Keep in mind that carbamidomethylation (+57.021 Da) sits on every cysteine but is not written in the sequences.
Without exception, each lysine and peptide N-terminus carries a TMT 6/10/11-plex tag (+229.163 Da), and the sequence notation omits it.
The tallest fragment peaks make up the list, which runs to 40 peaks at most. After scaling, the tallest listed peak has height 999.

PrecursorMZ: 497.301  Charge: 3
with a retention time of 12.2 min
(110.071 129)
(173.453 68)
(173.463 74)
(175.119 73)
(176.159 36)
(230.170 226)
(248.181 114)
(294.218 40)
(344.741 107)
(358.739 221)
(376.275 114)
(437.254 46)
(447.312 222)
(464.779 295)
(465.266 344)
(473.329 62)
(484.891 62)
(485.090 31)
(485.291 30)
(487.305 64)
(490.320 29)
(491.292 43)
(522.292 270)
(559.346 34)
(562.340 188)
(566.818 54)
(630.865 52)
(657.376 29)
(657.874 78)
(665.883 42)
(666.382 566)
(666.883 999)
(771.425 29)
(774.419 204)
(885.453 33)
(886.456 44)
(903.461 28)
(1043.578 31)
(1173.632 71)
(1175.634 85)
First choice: KEPDDAK [99%]
Formula: C57[13C]12H115N12[15N]3O20
Backbone bonds with an ion: 5 of 6
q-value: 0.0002
Source protein: Neurofilament heavy polypeptide (NEFH, P12036)
Protein positions: 931-937
Organism: Homo sapiens
Order not shown by the fragments: P3-D4
Fragment assignments: 230.170 (cleaved tag); 294.218 (b1(2+)); 358.739 (b2(2+)); 376.275 (y1); 447.312 (y2); 464.779 (b4(2+)); 491.292 (prec-H2O(3+)); 522.292 (b5(2+)); 562.340 (y3); 774.419 (y5); 885.453 (y6-H2O); 903.461 (y6); 1043.578 (b5)

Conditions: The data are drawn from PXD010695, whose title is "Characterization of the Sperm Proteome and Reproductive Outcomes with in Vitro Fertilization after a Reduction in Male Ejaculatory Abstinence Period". The sample was sourced from Homo sapiens. Sample conditions: material: sperm from semen; clinical group: normal. Peptides were generated by digestion with trypsin. Instrument and fragmentation method: Orbitrap Fusion, HCD.